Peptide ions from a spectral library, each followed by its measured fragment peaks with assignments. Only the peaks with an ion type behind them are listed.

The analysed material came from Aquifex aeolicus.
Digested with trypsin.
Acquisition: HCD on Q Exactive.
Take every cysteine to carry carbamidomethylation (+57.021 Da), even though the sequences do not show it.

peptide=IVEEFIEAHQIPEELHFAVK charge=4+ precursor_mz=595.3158
185.165 <10000> [a2]
201.123 <2577> [y5^3]
213.160 <4387> [b2]
317.217 <908> [y3]
337.162 <683> [int. AHQ]
406.158 <771> [int. EEF]
464.286 <1405> [y4]
466.205 <1154> [int. EAHQ]
535.286 <3024> [y9^2]
601.343 <1152> [y5]
724.388 <1310> [y12^2]
759.900 <841> [y13^2]
880.971 <1139> [y15^2]
881.467 <1489> [y15^2 isotope]
954.505 <1641> [y16^2]
955.004 <2658> [y16^2 isotope]
972.513 <1036> [y8]
1019.023 <1137> [y17^2]
1069.566 <7786> [y9]
1182.653 <1203> [y10]
Confidence: 99%